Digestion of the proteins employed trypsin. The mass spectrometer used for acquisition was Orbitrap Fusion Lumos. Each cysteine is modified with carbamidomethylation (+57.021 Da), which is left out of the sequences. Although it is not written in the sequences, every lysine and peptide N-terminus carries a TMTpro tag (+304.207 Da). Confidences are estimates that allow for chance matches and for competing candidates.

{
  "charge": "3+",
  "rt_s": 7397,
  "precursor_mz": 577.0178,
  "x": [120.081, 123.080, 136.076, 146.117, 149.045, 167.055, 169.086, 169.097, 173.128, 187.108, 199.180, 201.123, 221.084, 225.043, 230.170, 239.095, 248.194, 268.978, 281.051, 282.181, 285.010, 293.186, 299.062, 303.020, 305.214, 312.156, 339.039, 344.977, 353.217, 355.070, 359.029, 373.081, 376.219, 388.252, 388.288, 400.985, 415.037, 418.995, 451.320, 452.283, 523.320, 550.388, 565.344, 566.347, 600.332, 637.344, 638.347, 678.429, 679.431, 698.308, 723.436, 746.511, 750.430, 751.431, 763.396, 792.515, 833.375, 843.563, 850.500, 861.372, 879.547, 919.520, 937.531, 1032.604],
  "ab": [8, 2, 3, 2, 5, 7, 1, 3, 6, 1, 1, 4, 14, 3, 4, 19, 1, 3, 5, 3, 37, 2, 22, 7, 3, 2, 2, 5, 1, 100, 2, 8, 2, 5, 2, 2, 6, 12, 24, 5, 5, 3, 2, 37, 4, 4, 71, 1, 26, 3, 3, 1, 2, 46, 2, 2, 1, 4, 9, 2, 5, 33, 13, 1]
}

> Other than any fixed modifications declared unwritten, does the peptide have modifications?
Negative.

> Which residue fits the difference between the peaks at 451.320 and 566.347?
The peaks are 115.027 apart, matching aspartate (D) with residue mass 115.027.

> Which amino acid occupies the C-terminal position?
Lysine, symbol K.

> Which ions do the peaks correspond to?
b3 (638.35); b4 (751.43); y2 (566.35); b6-H2O (919.52); y3 (679.43); y1 (451.32); b6 (937.53); b5 (850.50); Imm-F (120.08); int SI-CO (173.13); y4-NH3(2+) (388.25); b2 (523.32); y5 (879.55); b1 (452.28); int SI (201.12); whole tag (305.21); a4 (723.44); int VS-H2O (169.10); y4 (792.52); b7-H2O (1032.60); int VS (187.11)

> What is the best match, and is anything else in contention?
1. FADIVSILDK (99%)

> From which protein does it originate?
Ephrin type-A receptor 2 (Epha2, Q03145), residues 865 to 874.

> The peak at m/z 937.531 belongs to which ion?
m/z 937.531 corresponds to b6, i.e. the first 6 residues (FADIVS), charge 1+.